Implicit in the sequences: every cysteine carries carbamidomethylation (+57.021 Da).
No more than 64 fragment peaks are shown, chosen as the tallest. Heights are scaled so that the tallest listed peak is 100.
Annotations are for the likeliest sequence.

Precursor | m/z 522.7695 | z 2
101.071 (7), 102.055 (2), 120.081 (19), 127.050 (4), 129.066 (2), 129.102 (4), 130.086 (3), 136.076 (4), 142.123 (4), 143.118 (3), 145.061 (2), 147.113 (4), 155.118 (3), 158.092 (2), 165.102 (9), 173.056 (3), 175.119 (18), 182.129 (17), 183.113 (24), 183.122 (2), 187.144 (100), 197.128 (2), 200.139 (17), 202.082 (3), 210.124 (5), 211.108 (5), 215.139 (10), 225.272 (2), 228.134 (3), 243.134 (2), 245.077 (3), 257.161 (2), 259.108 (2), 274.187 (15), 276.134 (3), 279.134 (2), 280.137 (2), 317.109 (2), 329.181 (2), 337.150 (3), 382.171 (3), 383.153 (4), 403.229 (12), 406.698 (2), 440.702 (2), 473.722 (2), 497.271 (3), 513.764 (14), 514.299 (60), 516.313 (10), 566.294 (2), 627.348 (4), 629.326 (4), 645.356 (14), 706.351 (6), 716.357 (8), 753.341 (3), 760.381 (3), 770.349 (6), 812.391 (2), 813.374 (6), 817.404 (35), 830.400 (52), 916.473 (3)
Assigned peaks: 101.071 = a1 | 102.055 = Imm-E | 158.092 = y1-NH3 | 175.119 = y1 | 200.139 = a2 | 210.124 = b2-H2O | 211.108 = b2-NH3 | 228.134 = b2 | 257.161 = a3 | 274.187 = y2 | 382.171 = b4-H2O | 383.153 = b4-NH3 | 403.229 = y3 | 513.764 = prec-H2O++ | 516.313 = y4 | 627.348 = y5-H2O | 645.356 = y5 | 753.341 = b7-H2O | 760.381 = y6 | 817.404 = y7 | 916.473 = y8
Leading candidate: QVGDEIEVR
Chance of being right: 0.99
Modified residues: none | Molecular formula: C43H73N13O17 | Theoretical neutral mass: 1043.5247 Da | Cleavages seen: 8 of 8 | Observed mass: 1043.524 Da

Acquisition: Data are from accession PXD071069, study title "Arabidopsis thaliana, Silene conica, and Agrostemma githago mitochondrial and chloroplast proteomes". The digest was prepared with trypsin. Fragmentation was carried out by HCD, with Q Exactive HF as the instrument.